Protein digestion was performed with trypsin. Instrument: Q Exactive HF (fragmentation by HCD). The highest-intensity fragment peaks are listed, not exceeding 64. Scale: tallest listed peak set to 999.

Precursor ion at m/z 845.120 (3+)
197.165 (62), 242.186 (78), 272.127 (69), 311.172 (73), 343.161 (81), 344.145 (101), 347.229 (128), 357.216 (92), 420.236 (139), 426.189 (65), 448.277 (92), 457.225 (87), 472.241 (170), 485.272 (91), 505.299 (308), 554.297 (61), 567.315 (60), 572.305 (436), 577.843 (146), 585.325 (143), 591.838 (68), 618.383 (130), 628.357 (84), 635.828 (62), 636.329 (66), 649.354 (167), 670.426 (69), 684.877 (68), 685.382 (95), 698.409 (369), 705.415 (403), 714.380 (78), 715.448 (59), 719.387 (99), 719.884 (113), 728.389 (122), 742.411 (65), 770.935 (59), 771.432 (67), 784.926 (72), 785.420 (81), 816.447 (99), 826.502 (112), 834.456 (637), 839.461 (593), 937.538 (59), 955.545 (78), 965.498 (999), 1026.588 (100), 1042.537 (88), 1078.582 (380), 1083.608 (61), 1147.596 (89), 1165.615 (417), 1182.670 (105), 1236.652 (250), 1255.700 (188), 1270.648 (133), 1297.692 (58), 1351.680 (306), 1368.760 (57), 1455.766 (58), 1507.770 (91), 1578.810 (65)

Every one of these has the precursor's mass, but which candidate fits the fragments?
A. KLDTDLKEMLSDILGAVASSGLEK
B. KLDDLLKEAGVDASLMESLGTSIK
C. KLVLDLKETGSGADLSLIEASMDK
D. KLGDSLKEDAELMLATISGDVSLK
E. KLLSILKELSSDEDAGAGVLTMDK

Selected: B, KLDDLLKEAGVDASLMESLGTSIK.

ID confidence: very strong
Annotated peaks: b2 at 242.19; int(AGVD) at 343.16; int(LDD) at 344.15; y3 at 347.23; b3 at 357.22; y4 at 448.28; b4 at 472.24; y5 at 505.30; b5-H2O at 567.32; b5 at 585.33; b11++ at 591.84; y6 at 618.38; b12++ at 649.35; b13++ at 684.88; b13++ isotope at 685.38; b6 at 698.41; y7 at 705.42; b14-H2O++ at 719.39; b14-H2O++ isotope at 719.88; b14++ at 728.39; b15++ at 784.93; y8-H2O at 816.45; b7 at 826.50; y8 at 834.46; b8-H2O at 937.54; b8 at 955.55; y9 at 965.50; b9 at 1026.59; y10 at 1078.58; b10 at 1083.61; y11-H2O at 1147.60; y11 at 1165.62; b11 at 1182.67; y12 at 1236.65; b12 at 1297.69; y13 at 1351.68; b14 at 1455.77; y15 at 1507.77; y16 at 1578.81